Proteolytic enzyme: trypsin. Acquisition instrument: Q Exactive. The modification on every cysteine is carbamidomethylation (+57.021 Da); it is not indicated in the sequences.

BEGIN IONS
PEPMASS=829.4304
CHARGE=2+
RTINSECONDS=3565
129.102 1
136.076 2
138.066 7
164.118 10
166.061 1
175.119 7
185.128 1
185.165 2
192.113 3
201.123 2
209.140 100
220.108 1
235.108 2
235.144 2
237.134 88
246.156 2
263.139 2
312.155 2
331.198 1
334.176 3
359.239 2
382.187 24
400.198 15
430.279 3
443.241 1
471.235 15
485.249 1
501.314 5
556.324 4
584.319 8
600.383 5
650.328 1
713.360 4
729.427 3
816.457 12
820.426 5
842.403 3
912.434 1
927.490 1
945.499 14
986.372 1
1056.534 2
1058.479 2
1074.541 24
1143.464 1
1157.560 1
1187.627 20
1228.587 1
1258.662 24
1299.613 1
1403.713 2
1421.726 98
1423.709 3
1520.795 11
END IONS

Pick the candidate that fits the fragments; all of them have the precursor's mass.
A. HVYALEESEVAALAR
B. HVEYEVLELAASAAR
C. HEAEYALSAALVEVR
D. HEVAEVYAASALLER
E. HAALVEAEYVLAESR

Option A, HVYALEESEVAALAR. b and y ions matched in the spectrum: 23 for A, 5 for B, 2 for C, 2 for D and 2 for E.

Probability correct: 99%
Peak labels: 136.08 = imm(Y), 175.12 = y1, 185.13 = int AL, 209.14 = a2, 235.11 = int YA, 235.14 = int VY-CO, 237.13 = b2, 246.16 = y2, 263.14 = int VY, 334.18 = int VYA, 359.24 = y3, 382.19 = b3-H2O, 400.20 = b3, 430.28 = y4, 443.24 = a4, 471.24 = b4, 501.31 = y5, 556.32 = a5, 584.32 = b5, 600.38 = y6, 713.36 = b6, 729.43 = y7, 816.46 = y8, 820.43 = p-H2O^2, 842.40 = b7, 927.49 = y9-H2O, 945.50 = y9, 1056.53 = y10-H2O, 1058.48 = b9, 1074.54 = y10, 1187.63 = y11, 1228.59 = b11, 1258.66 = y12, 1299.61 = b12, 1403.71 = y13-H2O, 1421.73 = y13, 1520.80 = y14